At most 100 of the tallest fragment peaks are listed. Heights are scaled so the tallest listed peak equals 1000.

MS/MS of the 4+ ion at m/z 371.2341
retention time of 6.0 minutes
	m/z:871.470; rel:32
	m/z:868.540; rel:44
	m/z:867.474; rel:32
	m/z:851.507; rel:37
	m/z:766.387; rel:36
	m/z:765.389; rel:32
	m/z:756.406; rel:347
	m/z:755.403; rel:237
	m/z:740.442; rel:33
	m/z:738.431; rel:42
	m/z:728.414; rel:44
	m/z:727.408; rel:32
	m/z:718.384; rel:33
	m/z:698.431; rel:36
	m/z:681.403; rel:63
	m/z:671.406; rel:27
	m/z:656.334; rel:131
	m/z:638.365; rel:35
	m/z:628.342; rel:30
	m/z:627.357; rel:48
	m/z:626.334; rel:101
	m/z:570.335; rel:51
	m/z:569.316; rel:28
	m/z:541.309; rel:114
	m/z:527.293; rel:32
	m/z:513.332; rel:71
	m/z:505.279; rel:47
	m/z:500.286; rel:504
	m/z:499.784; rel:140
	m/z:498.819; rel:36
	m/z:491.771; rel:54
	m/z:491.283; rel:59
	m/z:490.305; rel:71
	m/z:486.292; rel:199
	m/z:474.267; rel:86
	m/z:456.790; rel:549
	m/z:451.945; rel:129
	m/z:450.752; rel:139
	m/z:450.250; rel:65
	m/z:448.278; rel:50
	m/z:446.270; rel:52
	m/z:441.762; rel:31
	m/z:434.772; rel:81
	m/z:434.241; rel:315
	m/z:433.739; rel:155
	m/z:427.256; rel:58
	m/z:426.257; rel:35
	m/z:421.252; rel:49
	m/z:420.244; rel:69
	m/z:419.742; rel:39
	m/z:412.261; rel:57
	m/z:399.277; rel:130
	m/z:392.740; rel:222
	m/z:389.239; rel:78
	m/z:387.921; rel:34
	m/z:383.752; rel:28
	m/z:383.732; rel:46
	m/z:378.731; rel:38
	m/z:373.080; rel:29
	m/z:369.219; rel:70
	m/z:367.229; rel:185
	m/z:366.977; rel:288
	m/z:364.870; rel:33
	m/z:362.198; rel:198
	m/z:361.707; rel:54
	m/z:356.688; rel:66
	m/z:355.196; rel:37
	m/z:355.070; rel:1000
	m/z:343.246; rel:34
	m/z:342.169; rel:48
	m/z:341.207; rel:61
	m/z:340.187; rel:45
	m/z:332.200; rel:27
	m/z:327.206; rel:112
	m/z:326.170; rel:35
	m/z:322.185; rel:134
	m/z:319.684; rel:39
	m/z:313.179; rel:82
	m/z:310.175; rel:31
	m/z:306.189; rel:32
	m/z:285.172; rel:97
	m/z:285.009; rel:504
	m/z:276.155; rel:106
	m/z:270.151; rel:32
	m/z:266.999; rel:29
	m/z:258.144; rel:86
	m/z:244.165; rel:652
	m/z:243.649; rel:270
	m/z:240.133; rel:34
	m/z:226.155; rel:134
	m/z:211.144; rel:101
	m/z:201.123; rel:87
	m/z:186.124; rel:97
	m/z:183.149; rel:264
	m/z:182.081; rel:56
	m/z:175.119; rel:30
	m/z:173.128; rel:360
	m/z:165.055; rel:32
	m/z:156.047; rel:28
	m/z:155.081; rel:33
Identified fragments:
mz,ion
276.16,y2 +EK
389.24,y3 +I
486.29,y4 +P
243.65,y4++
671.41,y6 +GK
451.95,y12+++
698.43,b6
868.54,b8 +IG
434.77,b8++
498.82,b9++ +K
258.14,y2-H2O
327.21,y6-H2O++
681.40,b6-NH3
341.21,b6-NH3++
851.51,b8-NH3
426.26,b8-NH3++
490.31,b9-NH3++
366.98,precursor-NH3++++
367.23,precursor-NH3++++ M+1
Best hit: KLRGKDIGKPIEK (confident)
Formula: C66H120N20O18
Calculated mass: 1480.9089 Da
Cleavages seen: 7 of 12
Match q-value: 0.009
Protein: Endothelial differentiation-related factor 1 (EDF1, O60869)
Position in protein: 131-143
Residues the ladder does not order: L2-D6, E12-K13

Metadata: The specimen is from Homo sapiens. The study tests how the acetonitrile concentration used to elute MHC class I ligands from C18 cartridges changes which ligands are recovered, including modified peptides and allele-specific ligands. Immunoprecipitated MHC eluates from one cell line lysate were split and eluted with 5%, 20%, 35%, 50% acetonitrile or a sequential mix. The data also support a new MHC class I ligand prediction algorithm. Sample details: strain: LP-1; material: cell line MHC class I immunopeptides; extract: sequential acetonitrile elution (mix). Proteolytic digestion was not part of the sample preparation. These are HCD spectra acquired on Q Exactive.